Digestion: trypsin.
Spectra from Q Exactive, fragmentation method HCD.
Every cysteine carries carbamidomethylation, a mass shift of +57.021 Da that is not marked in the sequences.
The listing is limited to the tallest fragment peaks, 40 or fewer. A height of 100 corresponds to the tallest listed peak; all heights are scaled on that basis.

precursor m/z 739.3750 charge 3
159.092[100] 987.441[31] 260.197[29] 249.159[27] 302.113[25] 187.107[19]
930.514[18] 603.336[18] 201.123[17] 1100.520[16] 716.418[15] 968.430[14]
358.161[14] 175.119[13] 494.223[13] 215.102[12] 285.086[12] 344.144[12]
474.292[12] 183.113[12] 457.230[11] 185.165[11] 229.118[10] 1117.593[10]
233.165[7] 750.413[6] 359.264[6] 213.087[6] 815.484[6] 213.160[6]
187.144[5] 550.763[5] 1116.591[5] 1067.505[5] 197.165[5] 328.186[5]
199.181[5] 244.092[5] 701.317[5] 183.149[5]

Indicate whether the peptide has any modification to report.
No.

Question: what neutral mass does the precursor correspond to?
The expression (m/z − 1.00728) × 3 evaluates to 2215.103 Da.

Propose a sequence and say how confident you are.
  KIDREDDDIWDVLEDVIK (0.99)

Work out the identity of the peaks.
{"y2": 260.197, "y3": 359.264, "y4": 474.292, "y5": 603.336, "y6": 716.418, "y7": 815.484, "y8": 930.514, "y9": 1116.591, "b8": 987.441, "b8^2": 494.223, "b9": 1100.520, "b9^2": 550.763, "b11^2": 701.317, "VL-28 internal": 185.165, "DV-28 internal": 187.107, "ID-28 internal": 201.123, "VL internal": 213.160, "DV internal": 215.102, "ID internal": 229.118, "WD internal": 302.113, "DVL internal": 328.186, "DDI internal": 344.144, "LED internal": 358.161, "DVLE internal": 457.230, "imm W": 159.092}

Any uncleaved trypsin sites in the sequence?
2, on the C-terminal side of K1 and R4.

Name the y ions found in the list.
y2, y3, y4, y5, y6, y7, y8 and y9.

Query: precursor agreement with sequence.
The expected m/z is 739.3742, making the error +1.0 ppm.